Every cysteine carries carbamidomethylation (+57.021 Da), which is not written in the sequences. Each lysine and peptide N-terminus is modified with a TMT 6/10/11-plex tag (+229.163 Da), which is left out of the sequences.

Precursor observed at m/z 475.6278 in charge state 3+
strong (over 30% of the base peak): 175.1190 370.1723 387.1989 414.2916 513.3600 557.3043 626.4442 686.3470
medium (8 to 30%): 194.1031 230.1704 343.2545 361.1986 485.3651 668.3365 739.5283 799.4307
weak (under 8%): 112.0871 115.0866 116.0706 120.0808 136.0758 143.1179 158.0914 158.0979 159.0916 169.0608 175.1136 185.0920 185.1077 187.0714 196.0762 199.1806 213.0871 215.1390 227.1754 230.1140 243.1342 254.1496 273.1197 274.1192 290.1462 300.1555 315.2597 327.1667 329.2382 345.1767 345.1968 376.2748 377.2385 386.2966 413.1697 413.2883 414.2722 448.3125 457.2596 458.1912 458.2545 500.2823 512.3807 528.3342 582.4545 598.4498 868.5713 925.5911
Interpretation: LAVLIEGLPDR (almost certain, 99%)
Monoisotopic mass: 1423.8602 Da
Mass error: +1.0 ppm
Intensity explained: 89%
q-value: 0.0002
Measured neutral mass: 1423.862 Da
Fragment annotation:
| m/z | ion |
|---|---|
| 513.3600 | b3 |
| 626.4442 | b4 |
| 414.2916 | b2 |
| 686.3470 | y6 |
| 557.3043 | y5 |
| 387.1989 | y3 |
| 175.1190 | y1 |
| 370.1723 | y3-NH3 |
| 799.4307 | y7 |
| 668.3365 | y6-H2O |
| 343.2545 | b1 |
| 485.3651 | a3 |
| 230.1704 | intact tag |
| 739.5283 | b5 |
| 194.1031 | y3(2+) |
| 598.4498 | a4 |
| 213.0871 | PD internal |
| 500.2823 | y4 |
| 273.1197 | y2-NH3 |
| 290.1462 | y2 |
| 315.2597 | a1 |
| 925.5911 | b7 |
| 187.0714 | EG internal |
| 386.2966 | a2 |
| 215.1390 | IE-CO internal |
| 300.1555 | IEG internal |
| 243.1342 | IE internal |
| 158.0914 | y1-NH3 |
| 199.1806 | LI-CO internal |
| 112.0871 | R-NH3 immonium |
| 868.5713 | b6 |
| 185.0920 | PD-CO internal |
| 169.0608 | EG-H2O internal |
| 274.1192 | y2-NH3 iso1 |
| 227.1754 | LI internal |

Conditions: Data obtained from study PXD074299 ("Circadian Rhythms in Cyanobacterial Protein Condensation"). The sample was obtained from Synechococcus elongatus PCC 7942 = FACHB-805. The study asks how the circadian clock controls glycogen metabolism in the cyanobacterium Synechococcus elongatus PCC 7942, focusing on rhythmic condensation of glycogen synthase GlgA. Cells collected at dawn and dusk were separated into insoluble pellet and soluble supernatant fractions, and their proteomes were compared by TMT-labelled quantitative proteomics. Conditions of this sample: strain: PCC 7942; time: dawn; extract: soluble supernatant fraction. Proteins were digested with trypsin. Mass spectrometer: Orbitrap Fusion Lumos. Fragmentation method: HCD.